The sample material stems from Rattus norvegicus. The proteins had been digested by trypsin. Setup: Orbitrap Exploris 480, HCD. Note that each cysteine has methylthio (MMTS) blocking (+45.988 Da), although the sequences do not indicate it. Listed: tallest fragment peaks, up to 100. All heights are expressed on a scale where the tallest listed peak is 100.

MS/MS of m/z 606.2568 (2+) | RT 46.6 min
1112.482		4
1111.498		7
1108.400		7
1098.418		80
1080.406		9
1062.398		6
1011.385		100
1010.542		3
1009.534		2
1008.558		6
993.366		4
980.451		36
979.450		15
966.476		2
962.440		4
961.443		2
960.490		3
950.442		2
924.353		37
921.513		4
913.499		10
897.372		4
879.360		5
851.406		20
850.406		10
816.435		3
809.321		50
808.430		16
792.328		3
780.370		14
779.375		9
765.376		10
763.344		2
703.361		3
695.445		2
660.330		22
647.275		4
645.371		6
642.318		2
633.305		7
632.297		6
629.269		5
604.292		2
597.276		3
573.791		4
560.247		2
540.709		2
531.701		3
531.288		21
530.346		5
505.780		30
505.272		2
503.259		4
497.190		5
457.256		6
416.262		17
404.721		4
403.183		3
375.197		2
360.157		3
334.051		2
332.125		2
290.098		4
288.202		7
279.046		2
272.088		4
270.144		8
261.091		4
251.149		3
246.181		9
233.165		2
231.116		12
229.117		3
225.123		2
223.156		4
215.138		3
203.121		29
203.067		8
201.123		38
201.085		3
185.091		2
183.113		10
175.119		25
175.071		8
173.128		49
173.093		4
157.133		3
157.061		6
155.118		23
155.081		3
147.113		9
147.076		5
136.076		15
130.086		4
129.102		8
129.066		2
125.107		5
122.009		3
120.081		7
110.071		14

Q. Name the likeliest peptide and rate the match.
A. {"LSSDCEDQIR": 0.99}

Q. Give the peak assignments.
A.
1011.385,y8
1098.418,y9
809.321,y6
173.128,a2
201.123,b2
924.353,y7
175.119,y1
660.330,y5
531.288,y4
416.262,y3
183.113,b2-H2O
1080.406,y9-H2O
175.071,internal-SS
270.144,b3-H2O
203.067,internal-SD
288.202,y2
157.061,internal-SS-H2O
497.190,y8-H2O²⁺
147.076,internal-SS-CO
290.098,internal-SSD
272.088,internal-SSD-H2O
403.183,b4
279.046,internal-CE
642.318,y5-H2O
540.709,y9-H2O²⁺
Apparently also in the isolation window: VMEAFEQAER (2+, m/z 605.29): b2 231.116, b3 360.157, y3 375.197, y4 503.259, y5 632.297, y7 850.406, y8 979.450